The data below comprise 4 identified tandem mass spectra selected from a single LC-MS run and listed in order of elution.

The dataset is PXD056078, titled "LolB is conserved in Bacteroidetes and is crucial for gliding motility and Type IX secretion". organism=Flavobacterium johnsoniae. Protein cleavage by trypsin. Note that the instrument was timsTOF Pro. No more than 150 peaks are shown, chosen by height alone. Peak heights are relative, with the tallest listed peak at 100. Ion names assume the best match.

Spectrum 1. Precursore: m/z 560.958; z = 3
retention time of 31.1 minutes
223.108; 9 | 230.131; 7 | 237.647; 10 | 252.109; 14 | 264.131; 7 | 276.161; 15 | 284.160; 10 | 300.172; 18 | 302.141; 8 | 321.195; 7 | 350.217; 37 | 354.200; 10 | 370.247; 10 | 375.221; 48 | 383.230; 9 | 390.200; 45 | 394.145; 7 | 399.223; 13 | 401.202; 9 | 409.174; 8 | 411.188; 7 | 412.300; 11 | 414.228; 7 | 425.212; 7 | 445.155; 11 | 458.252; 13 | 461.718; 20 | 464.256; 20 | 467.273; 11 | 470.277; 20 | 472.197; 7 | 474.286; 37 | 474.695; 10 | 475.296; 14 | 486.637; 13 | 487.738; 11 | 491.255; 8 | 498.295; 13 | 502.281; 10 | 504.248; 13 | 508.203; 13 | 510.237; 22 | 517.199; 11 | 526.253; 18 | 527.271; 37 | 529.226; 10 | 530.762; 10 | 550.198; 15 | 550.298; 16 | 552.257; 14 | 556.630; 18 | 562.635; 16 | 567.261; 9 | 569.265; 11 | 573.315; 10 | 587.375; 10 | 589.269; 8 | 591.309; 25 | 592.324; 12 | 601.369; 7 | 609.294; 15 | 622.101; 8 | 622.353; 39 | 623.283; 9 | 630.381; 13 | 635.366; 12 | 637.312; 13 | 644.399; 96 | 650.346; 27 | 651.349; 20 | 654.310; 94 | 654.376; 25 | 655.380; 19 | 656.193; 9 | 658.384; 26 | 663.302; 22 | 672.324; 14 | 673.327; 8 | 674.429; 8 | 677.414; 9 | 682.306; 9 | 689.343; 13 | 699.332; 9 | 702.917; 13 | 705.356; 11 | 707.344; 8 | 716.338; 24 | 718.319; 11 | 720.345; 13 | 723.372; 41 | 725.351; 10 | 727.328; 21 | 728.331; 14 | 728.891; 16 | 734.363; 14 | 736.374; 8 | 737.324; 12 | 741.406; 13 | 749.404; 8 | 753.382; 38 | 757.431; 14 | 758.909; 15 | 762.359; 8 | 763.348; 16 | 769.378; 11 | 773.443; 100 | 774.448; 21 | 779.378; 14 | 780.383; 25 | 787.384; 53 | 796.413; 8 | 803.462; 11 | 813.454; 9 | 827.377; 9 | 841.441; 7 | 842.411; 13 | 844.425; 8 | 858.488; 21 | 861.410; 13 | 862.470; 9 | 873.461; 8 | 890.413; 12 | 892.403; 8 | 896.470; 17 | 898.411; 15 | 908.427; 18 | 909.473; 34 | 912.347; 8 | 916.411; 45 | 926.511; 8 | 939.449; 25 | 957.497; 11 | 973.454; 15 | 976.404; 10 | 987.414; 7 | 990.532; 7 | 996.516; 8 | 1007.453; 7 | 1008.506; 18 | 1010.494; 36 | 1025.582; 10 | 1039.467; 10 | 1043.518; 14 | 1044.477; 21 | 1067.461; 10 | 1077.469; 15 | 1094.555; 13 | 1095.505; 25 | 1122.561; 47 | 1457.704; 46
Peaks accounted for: y4^2 237.647; b3 350.217; y3 375.221; b6^2 390.200; internal-EGIV 399.223; internal-EEEG 445.155; b4 464.256; y4 474.286; b8-18^2 510.237; y5 587.375; y10^2 609.294; y6 644.399; b5 650.346; b5 iso1 651.349; b6-17 762.359; y7 773.443; y7 iso1 774.448; b6 779.378; b7-18 890.413; b7 908.427; b9-17 1077.469
Best candidate: VLHNWEEEGIVVEK, 99%

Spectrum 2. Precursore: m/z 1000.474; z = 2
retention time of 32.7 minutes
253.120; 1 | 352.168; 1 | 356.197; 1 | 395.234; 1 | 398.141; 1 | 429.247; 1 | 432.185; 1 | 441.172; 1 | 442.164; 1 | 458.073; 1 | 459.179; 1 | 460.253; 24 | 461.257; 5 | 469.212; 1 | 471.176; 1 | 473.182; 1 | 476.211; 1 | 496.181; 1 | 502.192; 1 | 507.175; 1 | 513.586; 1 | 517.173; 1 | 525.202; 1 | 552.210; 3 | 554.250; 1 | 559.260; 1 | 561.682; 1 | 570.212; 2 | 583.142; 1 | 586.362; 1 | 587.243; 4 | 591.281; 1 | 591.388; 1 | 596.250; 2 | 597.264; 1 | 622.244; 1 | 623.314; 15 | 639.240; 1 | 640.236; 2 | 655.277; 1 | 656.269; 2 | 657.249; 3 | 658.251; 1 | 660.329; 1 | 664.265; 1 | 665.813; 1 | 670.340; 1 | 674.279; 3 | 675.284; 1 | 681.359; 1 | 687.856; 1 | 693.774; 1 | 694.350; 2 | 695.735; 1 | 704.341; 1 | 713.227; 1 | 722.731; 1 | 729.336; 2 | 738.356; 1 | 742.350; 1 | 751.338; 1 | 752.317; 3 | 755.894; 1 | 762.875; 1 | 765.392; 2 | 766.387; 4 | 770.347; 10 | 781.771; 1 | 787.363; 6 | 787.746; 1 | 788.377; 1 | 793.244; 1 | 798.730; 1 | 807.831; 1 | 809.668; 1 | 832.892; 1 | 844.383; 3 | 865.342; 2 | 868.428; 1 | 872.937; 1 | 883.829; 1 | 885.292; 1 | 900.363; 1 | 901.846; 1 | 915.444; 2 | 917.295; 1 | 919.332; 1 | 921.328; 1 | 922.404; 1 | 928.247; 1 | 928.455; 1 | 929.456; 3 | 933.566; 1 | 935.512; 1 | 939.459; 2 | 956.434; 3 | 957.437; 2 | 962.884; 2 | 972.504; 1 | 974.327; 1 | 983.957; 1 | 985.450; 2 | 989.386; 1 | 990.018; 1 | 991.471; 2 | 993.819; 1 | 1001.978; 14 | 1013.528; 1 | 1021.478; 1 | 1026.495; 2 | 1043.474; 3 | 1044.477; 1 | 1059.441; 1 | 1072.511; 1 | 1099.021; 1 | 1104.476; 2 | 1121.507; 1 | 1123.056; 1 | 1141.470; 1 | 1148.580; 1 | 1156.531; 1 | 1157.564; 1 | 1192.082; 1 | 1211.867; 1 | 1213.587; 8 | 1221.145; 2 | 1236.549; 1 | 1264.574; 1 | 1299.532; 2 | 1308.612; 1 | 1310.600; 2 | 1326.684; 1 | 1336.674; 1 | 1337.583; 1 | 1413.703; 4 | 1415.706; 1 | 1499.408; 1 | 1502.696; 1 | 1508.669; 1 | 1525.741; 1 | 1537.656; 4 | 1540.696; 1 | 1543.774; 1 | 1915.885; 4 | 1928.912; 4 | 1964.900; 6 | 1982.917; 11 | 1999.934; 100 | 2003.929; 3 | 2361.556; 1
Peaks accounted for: b5-18 441.172; y4 460.253; y4 iso1 461.257; internal-YAAY 469.212; b6-17 570.212; b6 587.243; y5 623.314; b7-18 656.269; b7-17 657.249; b7-17 iso1 658.251; b7 674.279; b7 iso1 675.284; y6 694.350; y14-17^2 762.875; y7 765.392; b8 787.363; b9 844.383; y8 928.455; b10-18 939.459; y18-17^2 956.434; precursor-18^2 991.471; y9 1043.474; y9 iso1 1044.477; y11 1213.587; y12 1326.684; y13 1413.703; b15 1540.696; y18 1928.912; precursor 1999.934
Best candidate: ATDGNQSIGIDYAAYPTSR, 99%

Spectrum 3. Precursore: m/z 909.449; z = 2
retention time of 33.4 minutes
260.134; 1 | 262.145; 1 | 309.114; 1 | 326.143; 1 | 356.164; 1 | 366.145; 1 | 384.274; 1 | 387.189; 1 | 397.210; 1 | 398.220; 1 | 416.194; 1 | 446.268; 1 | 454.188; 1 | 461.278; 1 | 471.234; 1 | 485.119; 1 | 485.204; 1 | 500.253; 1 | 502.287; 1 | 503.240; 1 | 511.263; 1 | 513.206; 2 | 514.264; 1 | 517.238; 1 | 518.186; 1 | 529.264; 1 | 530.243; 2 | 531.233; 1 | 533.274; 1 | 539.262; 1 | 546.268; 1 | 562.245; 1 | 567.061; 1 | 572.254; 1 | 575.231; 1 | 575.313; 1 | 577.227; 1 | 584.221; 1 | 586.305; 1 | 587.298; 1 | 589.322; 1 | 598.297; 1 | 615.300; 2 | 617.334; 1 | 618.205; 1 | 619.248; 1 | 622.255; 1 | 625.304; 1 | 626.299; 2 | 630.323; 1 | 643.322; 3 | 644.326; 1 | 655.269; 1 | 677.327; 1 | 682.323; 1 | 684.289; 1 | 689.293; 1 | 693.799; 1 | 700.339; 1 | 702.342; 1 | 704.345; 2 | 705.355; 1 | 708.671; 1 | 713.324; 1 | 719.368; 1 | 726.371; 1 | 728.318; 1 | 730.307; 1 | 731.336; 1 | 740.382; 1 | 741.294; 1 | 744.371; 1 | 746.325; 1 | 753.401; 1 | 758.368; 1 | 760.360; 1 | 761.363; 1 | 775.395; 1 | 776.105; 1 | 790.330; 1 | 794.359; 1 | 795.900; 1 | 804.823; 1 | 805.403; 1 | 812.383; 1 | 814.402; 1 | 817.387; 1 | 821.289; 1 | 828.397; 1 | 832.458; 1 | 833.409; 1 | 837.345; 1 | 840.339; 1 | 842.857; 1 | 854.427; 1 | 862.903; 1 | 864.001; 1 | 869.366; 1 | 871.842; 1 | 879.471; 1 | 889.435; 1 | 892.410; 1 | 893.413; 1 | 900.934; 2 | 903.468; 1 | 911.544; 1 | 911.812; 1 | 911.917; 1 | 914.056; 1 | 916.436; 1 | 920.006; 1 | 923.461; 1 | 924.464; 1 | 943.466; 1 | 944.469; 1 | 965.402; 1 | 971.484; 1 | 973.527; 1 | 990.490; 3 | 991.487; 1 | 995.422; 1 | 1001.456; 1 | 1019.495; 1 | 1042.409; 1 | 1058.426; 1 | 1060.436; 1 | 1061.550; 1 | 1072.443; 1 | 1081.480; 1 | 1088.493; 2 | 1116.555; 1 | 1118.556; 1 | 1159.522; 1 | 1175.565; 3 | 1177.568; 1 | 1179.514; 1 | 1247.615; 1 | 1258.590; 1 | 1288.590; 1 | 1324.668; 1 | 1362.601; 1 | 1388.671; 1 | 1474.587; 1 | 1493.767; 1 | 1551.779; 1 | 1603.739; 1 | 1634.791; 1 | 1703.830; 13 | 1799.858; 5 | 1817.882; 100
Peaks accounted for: b4-17 309.114; b4 326.143; b5-17 366.145; internal-PGGGF 416.194; y4 446.268; b6-17 513.206; b6 530.243; y5 575.313; b7-18 625.304; b7-17 626.299; b7 643.322; b7 iso1 644.326; b8-18 682.323; b8 700.339; y6 704.345; y16^2 775.395; y7-18 814.402; b10 828.397; precursor-17^2 900.934; y8 903.468; y9 990.490; y9 iso1 991.487; y11 1118.556; y12 1175.565; y18 1703.830; precursor 1817.882
Best candidate: NPGGGFLGGASAQEESLAR, 90%

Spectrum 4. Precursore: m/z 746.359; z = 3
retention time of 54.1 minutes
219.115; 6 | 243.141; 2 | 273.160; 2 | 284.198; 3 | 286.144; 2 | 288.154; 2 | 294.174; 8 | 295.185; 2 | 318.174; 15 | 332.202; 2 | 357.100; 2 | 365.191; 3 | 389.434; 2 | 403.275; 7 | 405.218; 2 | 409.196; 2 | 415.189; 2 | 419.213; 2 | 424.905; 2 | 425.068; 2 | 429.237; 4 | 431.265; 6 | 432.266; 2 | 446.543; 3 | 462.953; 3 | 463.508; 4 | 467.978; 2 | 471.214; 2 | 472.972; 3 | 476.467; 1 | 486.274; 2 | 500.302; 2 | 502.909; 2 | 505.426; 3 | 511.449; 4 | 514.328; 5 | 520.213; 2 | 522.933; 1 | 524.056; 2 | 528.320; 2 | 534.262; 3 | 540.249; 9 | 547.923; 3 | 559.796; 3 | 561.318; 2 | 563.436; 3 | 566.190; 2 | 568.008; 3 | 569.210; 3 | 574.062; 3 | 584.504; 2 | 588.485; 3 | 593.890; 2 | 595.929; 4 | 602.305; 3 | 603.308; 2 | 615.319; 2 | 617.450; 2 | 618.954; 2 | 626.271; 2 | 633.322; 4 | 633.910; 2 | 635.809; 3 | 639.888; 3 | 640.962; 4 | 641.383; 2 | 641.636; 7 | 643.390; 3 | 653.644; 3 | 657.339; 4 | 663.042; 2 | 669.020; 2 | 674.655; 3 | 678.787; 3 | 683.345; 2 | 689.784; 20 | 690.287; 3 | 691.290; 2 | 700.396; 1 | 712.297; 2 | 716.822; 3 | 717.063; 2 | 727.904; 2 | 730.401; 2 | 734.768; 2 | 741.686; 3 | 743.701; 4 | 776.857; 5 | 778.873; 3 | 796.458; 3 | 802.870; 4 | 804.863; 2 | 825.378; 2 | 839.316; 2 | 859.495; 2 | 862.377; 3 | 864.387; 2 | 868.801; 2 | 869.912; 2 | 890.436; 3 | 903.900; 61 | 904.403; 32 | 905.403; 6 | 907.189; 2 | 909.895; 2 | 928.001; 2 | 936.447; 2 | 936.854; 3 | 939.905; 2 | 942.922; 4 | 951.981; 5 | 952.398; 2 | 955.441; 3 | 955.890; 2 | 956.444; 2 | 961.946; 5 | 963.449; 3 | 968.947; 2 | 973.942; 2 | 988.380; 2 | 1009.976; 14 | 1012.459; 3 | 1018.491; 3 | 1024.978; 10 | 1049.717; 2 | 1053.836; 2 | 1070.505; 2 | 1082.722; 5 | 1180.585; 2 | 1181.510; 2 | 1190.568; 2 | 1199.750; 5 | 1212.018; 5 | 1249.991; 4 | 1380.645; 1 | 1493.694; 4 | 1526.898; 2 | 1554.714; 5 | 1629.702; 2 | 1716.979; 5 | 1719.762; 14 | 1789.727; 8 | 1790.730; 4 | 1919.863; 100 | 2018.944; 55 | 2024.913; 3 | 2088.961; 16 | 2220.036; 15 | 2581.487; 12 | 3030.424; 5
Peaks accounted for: b2 219.115; internal-AVL 284.198; a4 403.275; internal-LSDI 429.237; b4 431.265; b4 iso1 432.266; y4 540.249; b6-18 615.319; b6 633.322; y12^2 689.784; y12^2 iso1 690.287; y6 712.297; y14^2 802.870; y7 825.378; b8 859.495; y16^2 903.900; y16^2 iso1 904.403; y18^2 1009.976; y15 1719.762; y17 1919.863; y18 2018.944
Best candidate: FAVLSDILGDEDHLGDMDFK, 90%